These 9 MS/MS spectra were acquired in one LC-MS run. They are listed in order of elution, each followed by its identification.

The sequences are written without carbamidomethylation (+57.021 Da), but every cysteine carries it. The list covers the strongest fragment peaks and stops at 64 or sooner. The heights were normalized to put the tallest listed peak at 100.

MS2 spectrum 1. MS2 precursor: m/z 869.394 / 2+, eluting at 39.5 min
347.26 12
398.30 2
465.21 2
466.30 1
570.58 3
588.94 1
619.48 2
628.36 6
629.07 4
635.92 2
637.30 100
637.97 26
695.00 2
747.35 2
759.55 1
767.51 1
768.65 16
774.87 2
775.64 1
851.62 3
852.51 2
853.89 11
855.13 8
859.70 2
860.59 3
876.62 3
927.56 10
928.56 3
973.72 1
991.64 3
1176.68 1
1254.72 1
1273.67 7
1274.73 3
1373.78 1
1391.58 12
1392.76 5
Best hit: SDFDPGQDTYQHPPK(+6.02) 0.99
Modifications: a heavy SILAC label on K15; Theoretical neutral mass: 1736.7738 Da; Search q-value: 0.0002
Annotated peaks:
347.26 12 y3
398.30 2 unknown
465.21 2 b4
466.30 1 unknown
570.58 3 unknown
588.94 1 unknown
619.48 2 unknown
628.36 6 y11-H2O^2+
629.07 4 unknown
635.92 2 unknown
637.30 100 y11^2+
637.97 26 unknown
695.00 2 y12^2+
747.35 2 b7
759.55 1 unknown
767.51 1 unknown
768.65 16 y13^2+
774.87 2 unknown
775.64 1 unknown
851.62 3 unknown
852.51 2 unknown
853.89 11 unknown
855.13 8 unknown
859.70 2 unknown
860.59 3 precursor-H2O^2+
876.62 3 y7
927.56 10 unknown
928.56 3 unknown
973.72 1 unknown
991.64 3 y8
1176.68 1 unknown
1254.72 1 unknown
1273.67 7 y11
1274.73 3 y11 iso1
1373.78 1 unknown
1391.58 12 b12
1392.76 5 b12 iso1

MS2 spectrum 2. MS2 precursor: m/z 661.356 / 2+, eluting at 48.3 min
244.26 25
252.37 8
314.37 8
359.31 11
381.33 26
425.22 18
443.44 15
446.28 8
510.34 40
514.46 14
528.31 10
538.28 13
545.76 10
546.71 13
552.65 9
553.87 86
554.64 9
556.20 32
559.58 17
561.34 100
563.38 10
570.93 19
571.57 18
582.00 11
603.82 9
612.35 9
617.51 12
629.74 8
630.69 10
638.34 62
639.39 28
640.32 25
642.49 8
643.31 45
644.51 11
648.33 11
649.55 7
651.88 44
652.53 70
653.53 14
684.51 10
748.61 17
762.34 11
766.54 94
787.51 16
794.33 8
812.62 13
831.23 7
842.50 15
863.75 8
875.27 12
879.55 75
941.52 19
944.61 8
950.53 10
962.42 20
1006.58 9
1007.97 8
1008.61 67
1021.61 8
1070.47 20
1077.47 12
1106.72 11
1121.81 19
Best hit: SLLEIQQEEAR(+6.02) 0.99
Modifications: a heavy SILAC label on R11; Theoretical neutral mass: 1320.6981 Da; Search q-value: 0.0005
Annotated peaks:
244.26 25 unknown
252.37 8 y2
314.37 8 b3
359.31 11 unknown
381.33 26 y3
425.22 18 b4-H2O
443.44 15 b4
446.28 8 unknown
510.34 40 y4
514.46 14 unknown
528.31 10 unknown
538.28 13 unknown
545.76 10 unknown
546.71 13 unknown
552.65 9 unknown
553.87 86 unknown
554.64 9 unknown
556.20 32 b5
559.58 17 unknown
561.34 100 y9^2+
563.38 10 unknown
570.93 19 unknown
571.57 18 unknown
582.00 11 unknown
603.82 9 unknown
612.35 9 unknown
617.51 12 unknown
629.74 8 unknown
630.69 10 unknown
638.34 62 y5
639.39 28 y5 iso1
640.32 25 unknown
642.49 8 unknown
643.31 45 unknown
644.51 11 unknown
648.33 11 unknown
649.55 7 unknown
651.88 44 unknown
652.53 70 precursor-H2O^2+
653.53 14 unknown
684.51 10 b6
748.61 17 unknown
762.34 11 unknown
766.54 94 y6
787.51 16 unknown
794.33 8 unknown
812.62 13 b7
831.23 7 unknown
842.50 15 unknown
863.75 8 unknown
875.27 12 unknown
879.55 75 y7
941.52 19 b8
944.61 8 unknown
950.53 10 unknown
962.42 20 unknown
1006.58 9 unknown
1007.97 8 unknown
1008.61 67 y8
1021.61 8 unknown
1070.47 20 b9
1077.47 12 unknown
1106.72 11 unknown
1121.81 19 y9

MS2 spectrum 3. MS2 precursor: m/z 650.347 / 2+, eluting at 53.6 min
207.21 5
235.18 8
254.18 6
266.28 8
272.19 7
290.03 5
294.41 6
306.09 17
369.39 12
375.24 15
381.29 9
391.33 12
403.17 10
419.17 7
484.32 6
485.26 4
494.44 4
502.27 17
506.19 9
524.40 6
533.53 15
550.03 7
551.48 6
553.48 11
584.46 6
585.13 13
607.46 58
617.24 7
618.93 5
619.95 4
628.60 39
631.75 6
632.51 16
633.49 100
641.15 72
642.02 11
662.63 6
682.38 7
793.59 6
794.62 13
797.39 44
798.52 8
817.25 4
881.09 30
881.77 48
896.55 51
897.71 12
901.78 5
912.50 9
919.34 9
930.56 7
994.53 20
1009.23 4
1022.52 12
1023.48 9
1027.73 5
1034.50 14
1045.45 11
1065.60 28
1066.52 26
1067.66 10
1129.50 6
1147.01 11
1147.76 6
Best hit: YAALSDQGLDIK(+6.02) 0.99
Modifications: a heavy SILAC label on K12; Theoretical neutral mass: 1298.6814 Da; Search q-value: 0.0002
Annotated peaks:
207.21 5 a2
235.18 8 b2
254.18 6 unknown
266.28 8 y2
272.19 7 unknown
290.03 5 unknown
294.41 6 unknown
306.09 17 b3
369.39 12 unknown
375.24 15 unknown
381.29 9 y3
391.33 12 a4
403.17 10 unknown
419.17 7 b4
484.32 6 unknown
485.26 4 unknown
494.44 4 y4
502.27 17 unknown
506.19 9 b5
524.40 6 unknown
533.53 15 y10^2+
550.03 7 unknown
551.48 6 y5
553.48 11 unknown
584.46 6 unknown
585.13 13 unknown
607.46 58 unknown
617.24 7 unknown
618.93 5 unknown
619.95 4 unknown
628.60 39 unknown
631.75 6 unknown
632.51 16 unknown
633.49 100 unknown
641.15 72 precursor-H2O^2+
642.02 11 unknown
662.63 6 unknown
682.38 7 unknown
793.59 6 unknown
794.62 13 y7
797.39 44 unknown
798.52 8 unknown
817.25 4 unknown
881.09 30 unknown
881.77 48 y8
896.55 51 unknown
897.71 12 unknown
901.78 5 unknown
912.50 9 unknown
919.34 9 b9
930.56 7 unknown
994.53 20 y9
1009.23 4 unknown
1022.52 12 unknown
1023.48 9 unknown
1027.73 5 unknown
1034.50 14 b10
1045.45 11 unknown
1065.60 28 y10
1066.52 26 unknown
1067.66 10 unknown
1129.50 6 b11-H2O
1147.01 11 unknown
1147.76 6 unknown

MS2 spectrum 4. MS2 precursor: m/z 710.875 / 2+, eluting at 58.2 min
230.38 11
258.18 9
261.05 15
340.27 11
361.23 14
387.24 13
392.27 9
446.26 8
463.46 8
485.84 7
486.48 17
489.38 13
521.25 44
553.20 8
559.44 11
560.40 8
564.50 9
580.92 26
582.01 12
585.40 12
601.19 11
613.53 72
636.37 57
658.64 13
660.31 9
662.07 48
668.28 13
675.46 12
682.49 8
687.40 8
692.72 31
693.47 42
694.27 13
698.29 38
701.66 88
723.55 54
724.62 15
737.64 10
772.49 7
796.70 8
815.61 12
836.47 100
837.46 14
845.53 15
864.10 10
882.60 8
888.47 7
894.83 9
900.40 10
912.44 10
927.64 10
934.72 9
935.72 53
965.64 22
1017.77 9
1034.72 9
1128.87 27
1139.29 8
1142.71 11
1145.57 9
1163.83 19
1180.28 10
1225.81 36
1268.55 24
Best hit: WAEVVLSDPEAAK(+6.02) 0.98
Modifications: a heavy SILAC label on K13; Theoretical neutral mass: 1419.7341 Da; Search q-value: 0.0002
Annotated peaks:
230.38 11 unknown
258.18 9 b2
261.05 15 unknown
340.27 11 unknown
361.23 14 unknown
387.24 13 b3
392.27 9 unknown
446.26 8 unknown
463.46 8 unknown
485.84 7 unknown
486.48 17 b4
489.38 13 unknown
521.25 44 y5
553.20 8 unknown
559.44 11 unknown
560.40 8 unknown
564.50 9 unknown
580.92 26 unknown
582.01 12 unknown
585.40 12 b5
601.19 11 unknown
613.53 72 unknown
636.37 57 y6
658.64 13 unknown
660.31 9 unknown
662.07 48 unknown
668.28 13 unknown
675.46 12 unknown
682.49 8 unknown
687.40 8 unknown
692.72 31 unknown
693.47 42 unknown
694.27 13 unknown
698.29 38 b6
701.66 88 precursor-H2O^2+
723.55 54 y7
724.62 15 y7 iso1
737.64 10 unknown
772.49 7 unknown
796.70 8 unknown
815.61 12 unknown
836.47 100 y8
837.46 14 y8 iso1
845.53 15 unknown
864.10 10 unknown
882.60 8 b8-H2O
888.47 7 unknown
894.83 9 unknown
900.40 10 b8
912.44 10 unknown
927.64 10 unknown
934.72 9 unknown
935.72 53 y9
965.64 22 unknown
1017.77 9 unknown
1034.72 9 y10
1128.87 27 unknown
1139.29 8 unknown
1142.71 11 unknown
1145.57 9 y11-H2O
1163.83 19 y11
1180.28 10 unknown
1225.81 36 unknown
1268.55 24 b12

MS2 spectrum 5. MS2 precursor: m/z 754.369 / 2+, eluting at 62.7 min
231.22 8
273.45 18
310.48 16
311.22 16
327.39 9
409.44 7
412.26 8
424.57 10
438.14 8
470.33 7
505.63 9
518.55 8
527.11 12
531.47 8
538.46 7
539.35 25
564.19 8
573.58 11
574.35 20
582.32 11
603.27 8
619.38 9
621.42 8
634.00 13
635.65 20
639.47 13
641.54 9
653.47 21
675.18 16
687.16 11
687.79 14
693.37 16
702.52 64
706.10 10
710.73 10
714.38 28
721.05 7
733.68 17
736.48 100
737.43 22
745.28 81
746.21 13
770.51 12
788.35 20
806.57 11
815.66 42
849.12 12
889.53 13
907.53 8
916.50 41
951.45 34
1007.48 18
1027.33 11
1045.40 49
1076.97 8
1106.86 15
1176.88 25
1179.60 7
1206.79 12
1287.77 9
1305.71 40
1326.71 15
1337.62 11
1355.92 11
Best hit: TTEMETIYDLGTK(+6.02) 0.99
Modifications: a heavy SILAC label on K13; Theoretical neutral mass: 1506.7219 Da; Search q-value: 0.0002
Annotated peaks:
231.22 8 unknown
273.45 18 unknown
310.48 16 unknown
311.22 16 y3
327.39 9 unknown
409.44 7 unknown
412.26 8 unknown
424.57 10 y4
438.14 8 unknown
470.33 7 unknown
505.63 9 unknown
518.55 8 unknown
527.11 12 unknown
531.47 8 unknown
538.46 7 unknown
539.35 25 y5
564.19 8 a5
573.58 11 unknown
574.35 20 b5-H2O
582.32 11 unknown
603.27 8 unknown
619.38 9 unknown
621.42 8 unknown
634.00 13 unknown
635.65 20 unknown
639.47 13 unknown
641.54 9 unknown
653.47 21 y11^2+
675.18 16 unknown
687.16 11 unknown
687.79 14 unknown
693.37 16 b6
702.52 64 y6
706.10 10 unknown
710.73 10 unknown
714.38 28 unknown
721.05 7 unknown
733.68 17 unknown
736.48 100 unknown
737.43 22 unknown
745.28 81 precursor-H2O^2+
746.21 13 unknown
770.51 12 unknown
788.35 20 b7-H2O
806.57 11 b7
815.66 42 y7
849.12 12 unknown
889.53 13 unknown
907.53 8 unknown
916.50 41 y8
951.45 34 b8-H2O
1007.48 18 unknown
1027.33 11 unknown
1045.40 49 y9
1076.97 8 unknown
1106.86 15 unknown
1176.88 25 y10
1179.60 7 b10-H2O
1206.79 12 unknown
1287.77 9 y11-H2O
1305.71 40 y11
1326.71 15 unknown
1337.62 11 b12-H2O
1355.92 11 unknown

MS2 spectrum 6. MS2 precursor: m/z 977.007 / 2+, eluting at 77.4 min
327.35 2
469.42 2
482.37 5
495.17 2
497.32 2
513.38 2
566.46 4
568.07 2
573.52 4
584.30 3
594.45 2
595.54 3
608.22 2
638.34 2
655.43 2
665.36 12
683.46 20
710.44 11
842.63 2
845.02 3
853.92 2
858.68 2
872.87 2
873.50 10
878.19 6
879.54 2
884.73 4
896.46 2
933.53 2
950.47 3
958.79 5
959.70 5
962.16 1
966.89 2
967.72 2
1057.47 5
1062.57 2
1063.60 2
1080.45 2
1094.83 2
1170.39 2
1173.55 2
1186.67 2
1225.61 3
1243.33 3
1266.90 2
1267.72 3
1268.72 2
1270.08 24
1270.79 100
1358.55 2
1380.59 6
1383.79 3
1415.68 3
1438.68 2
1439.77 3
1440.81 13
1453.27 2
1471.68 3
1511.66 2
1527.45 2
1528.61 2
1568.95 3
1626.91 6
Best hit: VVADGAGLPGEEWVFVSSK(+6.02) 0.99
Modifications: a heavy SILAC label on K19; Theoretical neutral mass: 1951.9987 Da; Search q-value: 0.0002
Annotated peaks:
327.35 2 y3
469.42 2 unknown
482.37 5 unknown
495.17 2 unknown
497.32 2 unknown
513.38 2 b6
566.46 4 unknown
568.07 2 unknown
573.52 4 y5
584.30 3 unknown
594.45 2 unknown
595.54 3 unknown
608.22 2 unknown
638.34 2 unknown
655.43 2 unknown
665.36 12 b8-H2O
683.46 20 b8
710.44 11 unknown
842.63 2 unknown
845.02 3 unknown
853.92 2 unknown
858.68 2 unknown
872.87 2 unknown
873.50 10 unknown
878.19 6 y17^2+
879.54 2 unknown
884.73 4 unknown
896.46 2 unknown
933.53 2 unknown
950.47 3 unknown
958.79 5 unknown
959.70 5 unknown
962.16 1 unknown
966.89 2 unknown
967.72 2 unknown
1057.47 5 unknown
1062.57 2 unknown
1063.60 2 unknown
1080.45 2 unknown
1094.83 2 unknown
1170.39 2 unknown
1173.55 2 y10
1186.67 2 unknown
1225.61 3 unknown
1243.33 3 unknown
1266.90 2 unknown
1267.72 3 unknown
1268.72 2 unknown
1270.08 24 unknown
1270.79 100 y11
1358.55 2 unknown
1380.59 6 unknown
1383.79 3 y12
1415.68 3 unknown
1438.68 2 unknown
1439.77 3 unknown
1440.81 13 y13
1453.27 2 unknown
1471.68 3 unknown
1511.66 2 unknown
1527.45 2 unknown
1528.61 2 unknown
1568.95 3 y15
1626.91 6 b16

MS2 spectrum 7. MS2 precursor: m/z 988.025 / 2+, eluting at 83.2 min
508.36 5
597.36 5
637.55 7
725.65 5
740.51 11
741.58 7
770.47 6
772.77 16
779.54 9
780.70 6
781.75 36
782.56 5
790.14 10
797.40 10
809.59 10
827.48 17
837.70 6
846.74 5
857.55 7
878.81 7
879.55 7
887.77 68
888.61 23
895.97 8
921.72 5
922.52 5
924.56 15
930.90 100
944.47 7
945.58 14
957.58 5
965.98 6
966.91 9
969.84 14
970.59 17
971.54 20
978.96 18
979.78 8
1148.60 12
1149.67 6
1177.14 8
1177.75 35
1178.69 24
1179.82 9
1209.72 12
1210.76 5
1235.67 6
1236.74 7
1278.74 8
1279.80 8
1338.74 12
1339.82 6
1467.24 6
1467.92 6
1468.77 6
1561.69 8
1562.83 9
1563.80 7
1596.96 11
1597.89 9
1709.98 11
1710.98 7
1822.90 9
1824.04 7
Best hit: DR(+6.02)DVTFSPATIEEELIK(+6.02) 0.99
Modifications: a heavy SILAC label on R2 and a heavy SILAC label on K17; Theoretical neutral mass: 1974.0348 Da; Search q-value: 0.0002
Annotated peaks:
508.36 5 y4
597.36 5 unknown
637.55 7 y5
725.65 5 unknown
740.51 11 b6
741.58 7 unknown
770.47 6 unknown
772.77 16 unknown
779.54 9 unknown
780.70 6 unknown
781.75 36 unknown
782.56 5 unknown
790.14 10 unknown
797.40 10 unknown
809.59 10 b7-H2O
827.48 17 b7
837.70 6 unknown
846.74 5 unknown
857.55 7 unknown
878.81 7 unknown
879.55 7 y7
887.77 68 unknown
888.61 23 unknown
895.97 8 unknown
921.72 5 y16-H2O^2+
922.52 5 unknown
924.56 15 b8
930.90 100 y16^2+
944.47 7 unknown
945.58 14 unknown
957.58 5 unknown
965.98 6 unknown
966.91 9 unknown
969.84 14 unknown
970.59 17 unknown
971.54 20 unknown
978.96 18 precursor-H2O^2+
979.78 8 unknown
1148.60 12 y10
1149.67 6 y10 iso1
1177.14 8 unknown
1177.75 35 unknown
1178.69 24 unknown
1179.82 9 unknown
1209.72 12 b11
1210.76 5 b11 iso1
1235.67 6 y11
1236.74 7 unknown
1278.74 8 unknown
1279.80 8 unknown
1338.74 12 b12
1339.82 6 b12 iso1
1467.24 6 unknown
1467.92 6 b13
1468.77 6 b13 iso1
1561.69 8 unknown
1562.83 9 unknown
1563.80 7 unknown
1596.96 11 b14
1597.89 9 b14 iso1
1709.98 11 b15
1710.98 7 b15 iso1
1822.90 9 b16
1824.04 7 b16 iso1

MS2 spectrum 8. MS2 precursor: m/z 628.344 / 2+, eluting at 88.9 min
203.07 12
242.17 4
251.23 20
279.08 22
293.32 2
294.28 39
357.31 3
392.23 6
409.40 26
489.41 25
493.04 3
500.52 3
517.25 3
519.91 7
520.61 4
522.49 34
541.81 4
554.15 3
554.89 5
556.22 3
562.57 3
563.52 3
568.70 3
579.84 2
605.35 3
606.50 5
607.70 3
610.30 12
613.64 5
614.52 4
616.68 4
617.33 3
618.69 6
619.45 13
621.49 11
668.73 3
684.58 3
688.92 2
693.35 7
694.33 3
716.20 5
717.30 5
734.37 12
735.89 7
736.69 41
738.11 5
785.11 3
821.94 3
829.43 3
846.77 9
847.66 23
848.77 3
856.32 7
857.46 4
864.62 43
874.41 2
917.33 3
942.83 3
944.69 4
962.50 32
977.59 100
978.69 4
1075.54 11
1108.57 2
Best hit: FMLQDVLDLR(+6.02) 0.98
Modifications: a heavy SILAC label on R10; Theoretical neutral mass: 1254.6738 Da
Annotated peaks:
203.07 12 unknown
242.17 4 unknown
251.23 20 a2
279.08 22 b2
293.32 2 unknown
294.28 39 y2
357.31 3 unknown
392.23 6 unknown
409.40 26 y3
489.41 25 y8^2+
493.04 3 unknown
500.52 3 unknown
517.25 3 unknown
519.91 7 unknown
520.61 4 unknown
522.49 34 y4
541.81 4 unknown
554.15 3 unknown
554.89 5 unknown
556.22 3 unknown
562.57 3 unknown
563.52 3 unknown
568.70 3 unknown
579.84 2 unknown
605.35 3 unknown
606.50 5 unknown
607.70 3 unknown
610.30 12 unknown
613.64 5 unknown
614.52 4 unknown
616.68 4 unknown
617.33 3 b5-H2O
618.69 6 unknown
619.45 13 precursor-H2O^2+
621.49 11 y5
668.73 3 unknown
684.58 3 unknown
688.92 2 unknown
693.35 7 unknown
694.33 3 unknown
716.20 5 unknown
717.30 5 unknown
734.37 12 b6
735.89 7 unknown
736.69 41 y6
738.11 5 unknown
785.11 3 unknown
821.94 3 unknown
829.43 3 b7-H2O
846.77 9 unknown
847.66 23 b7
848.77 3 b7 iso1
856.32 7 unknown
857.46 4 unknown
864.62 43 y7
874.41 2 unknown
917.33 3 unknown
942.83 3 unknown
944.69 4 unknown
962.50 32 b8
977.59 100 y8
978.69 4 y8 iso1
1075.54 11 b9
1108.57 2 y9

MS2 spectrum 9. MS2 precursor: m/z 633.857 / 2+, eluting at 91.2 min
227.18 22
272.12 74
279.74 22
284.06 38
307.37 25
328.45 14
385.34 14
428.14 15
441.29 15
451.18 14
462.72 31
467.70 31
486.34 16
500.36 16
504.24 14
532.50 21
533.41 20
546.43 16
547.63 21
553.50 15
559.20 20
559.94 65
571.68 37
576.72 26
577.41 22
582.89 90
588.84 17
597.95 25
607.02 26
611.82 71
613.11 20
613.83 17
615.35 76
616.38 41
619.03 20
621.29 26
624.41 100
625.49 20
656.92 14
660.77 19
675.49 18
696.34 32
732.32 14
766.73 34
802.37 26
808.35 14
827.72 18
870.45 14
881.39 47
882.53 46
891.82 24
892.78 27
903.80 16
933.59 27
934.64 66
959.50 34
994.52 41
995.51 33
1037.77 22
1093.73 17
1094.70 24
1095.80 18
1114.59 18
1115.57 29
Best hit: TAVLDAIDALMK(+6.02) 0.99
Modifications: a heavy SILAC label on K12; Theoretical neutral mass: 1265.6997 Da; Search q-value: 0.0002
Annotated peaks:
227.18 22 unknown
272.12 74 b3
279.74 22 unknown
284.06 38 y2
307.37 25 unknown
328.45 14 unknown
385.34 14 b4
428.14 15 unknown
441.29 15 unknown
451.18 14 y4-NH3
462.72 31 unknown
467.70 31 unknown
486.34 16 unknown
500.36 16 b5
504.24 14 unknown
532.50 21 unknown
533.41 20 unknown
546.43 16 unknown
547.63 21 unknown
553.50 15 unknown
559.20 20 unknown
559.94 65 unknown
571.68 37 unknown
576.72 26 unknown
577.41 22 unknown
582.89 90 unknown
588.84 17 unknown
597.95 25 unknown
607.02 26 unknown
611.82 71 unknown
613.11 20 unknown
613.83 17 unknown
615.35 76 unknown
616.38 41 unknown
619.03 20 unknown
621.29 26 unknown
624.41 100 precursor-H2O^2+
625.49 20 unknown
656.92 14 unknown
660.77 19 unknown
675.49 18 unknown
696.34 32 y6
732.32 14 unknown
766.73 34 unknown
802.37 26 unknown
808.35 14 unknown
827.72 18 unknown
870.45 14 b9
881.39 47 unknown
882.53 46 unknown
891.82 24 unknown
892.78 27 unknown
903.80 16 unknown
933.59 27 unknown
934.64 66 unknown
959.50 34 unknown
994.52 41 unknown
995.51 33 y9
1037.77 22 unknown
1093.73 17 unknown
1094.70 24 y10
1095.80 18 y10 iso1
1114.59 18 b11
1115.57 29 unknown

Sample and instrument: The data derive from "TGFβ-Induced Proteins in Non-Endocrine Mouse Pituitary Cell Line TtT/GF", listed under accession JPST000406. Species sampled: Mus musculus. Experimental condition: strain: TtT/GF; material: cultured cells; silac mix: vehicle (light) and SB431542 TGFβ receptor I inhibitor (heavy); fraction: fraction 3. Cleavage enzyme: trypsin. Instrument | LTQ Orbitrap. Fragment masses are of low resolution, good to about 0.5 m/z.